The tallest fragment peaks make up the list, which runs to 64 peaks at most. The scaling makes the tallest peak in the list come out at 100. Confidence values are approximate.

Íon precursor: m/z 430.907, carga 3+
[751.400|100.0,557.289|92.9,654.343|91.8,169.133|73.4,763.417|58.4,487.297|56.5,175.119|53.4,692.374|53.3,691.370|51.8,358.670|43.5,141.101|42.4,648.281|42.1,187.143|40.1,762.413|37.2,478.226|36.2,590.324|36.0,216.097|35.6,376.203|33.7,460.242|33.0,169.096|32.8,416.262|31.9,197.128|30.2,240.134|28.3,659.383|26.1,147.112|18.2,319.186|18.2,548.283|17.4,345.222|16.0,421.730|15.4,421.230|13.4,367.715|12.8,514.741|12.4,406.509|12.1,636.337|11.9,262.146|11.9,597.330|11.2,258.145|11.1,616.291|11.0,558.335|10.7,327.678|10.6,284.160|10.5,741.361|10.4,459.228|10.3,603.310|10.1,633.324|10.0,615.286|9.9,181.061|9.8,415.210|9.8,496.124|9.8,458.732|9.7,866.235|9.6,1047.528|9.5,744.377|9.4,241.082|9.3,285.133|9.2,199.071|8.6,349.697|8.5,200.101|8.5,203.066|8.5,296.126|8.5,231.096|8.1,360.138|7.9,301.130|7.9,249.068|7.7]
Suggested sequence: PVSQKPPPPSEK
Match confidence: very high, 99%
Mods: none; Elemental formula: C58H95N15O18; Explained intensity: 36%; Cleavages seen: 8 of 11; Organism: Homo sapiens; Precursor neutral mass: 1289.699 Da; Order not shown by the fragments: Q4-K5, P9-E11
Assignments: {"y1+": 147.11, "y4+": 460.24, "y5+": 557.29, "y6+": 654.34, "y6++": 327.68, "y7+": 751.40, "y7++": 376.20, "y11++": 597.33, "b2+": 197.13, "b3+": 284.16, "b6++": 319.19, "b7++": 367.72, "y2-H2O+": 258.15, "y6-H2O+": 636.34, "b5-NH3++": 262.15, "a2+": 169.13}

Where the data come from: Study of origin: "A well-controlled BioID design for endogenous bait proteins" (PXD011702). Organism(s): Homo sapiens. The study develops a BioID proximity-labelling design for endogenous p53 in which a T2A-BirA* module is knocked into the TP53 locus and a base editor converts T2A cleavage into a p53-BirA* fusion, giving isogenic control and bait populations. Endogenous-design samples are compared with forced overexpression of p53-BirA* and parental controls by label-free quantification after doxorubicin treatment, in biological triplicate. The sample: strain: HCT116; material: cells; treatment: doxorubicin and biotin; dose: doxorubicin 1 µM; biotin 50 µM; time: 24 h; medium: McCoy's 5A with dialyzed FBS; extract: streptavidin enrichment of biotinylated proteins. Proteins were digested with trypsin. Instrument | Q Exactive. The software merged each recognised isotope cluster into one peak at charge 1.